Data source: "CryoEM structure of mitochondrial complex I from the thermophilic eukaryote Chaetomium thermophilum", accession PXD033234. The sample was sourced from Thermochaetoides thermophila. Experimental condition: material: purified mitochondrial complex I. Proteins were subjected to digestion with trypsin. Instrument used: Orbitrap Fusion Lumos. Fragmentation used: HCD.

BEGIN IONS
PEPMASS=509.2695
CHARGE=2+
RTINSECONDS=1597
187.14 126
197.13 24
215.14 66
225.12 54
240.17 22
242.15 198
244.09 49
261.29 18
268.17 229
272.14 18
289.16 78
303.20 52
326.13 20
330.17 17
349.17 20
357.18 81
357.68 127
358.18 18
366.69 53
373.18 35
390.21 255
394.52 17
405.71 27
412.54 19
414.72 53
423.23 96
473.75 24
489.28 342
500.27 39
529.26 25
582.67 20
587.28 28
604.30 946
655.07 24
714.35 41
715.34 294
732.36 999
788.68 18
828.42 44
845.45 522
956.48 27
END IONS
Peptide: ATLQDVTNR [0.99]
Mods: none | Formula: C41H72N14O16 | Calculated mass: 1016.5251 Da | Mass error: -0.6 ppm | Intensity explained: 93% | Backbone bonds with an ion: 7 of 8 | Protein: V-type proton ATPase subunit a (CTHT_0006730, G0RYH7) | Location: 359-367 | Observed mass: 1016.524 Da | Stretches of unproven order: N8-R9
Labelled peaks: TL-CO internal = 187.14; TL-H2O internal = 197.13; TL internal = 215.14; LQ internal = 242.15; QD internal = 244.09; b3-H2O = 268.17; y2-NH3 = 272.14; y2 = 289.16; LQD internal = 357.18; y6-H2O++ = 357.68; y6++ = 366.69; y3-NH3 = 373.18; y3 = 390.21; y7-NH3++ = 414.72; y7++ = 423.23; y8++ = 473.75; y4 = 489.28; precursor-H2O++ = 500.27; b5 = 529.26; y5-NH3 = 587.28; y5 = 604.30; y6-H2O = 714.35; y6-NH3 = 715.34; y6 = 732.36; y7-NH3 = 828.42; y7 = 845.45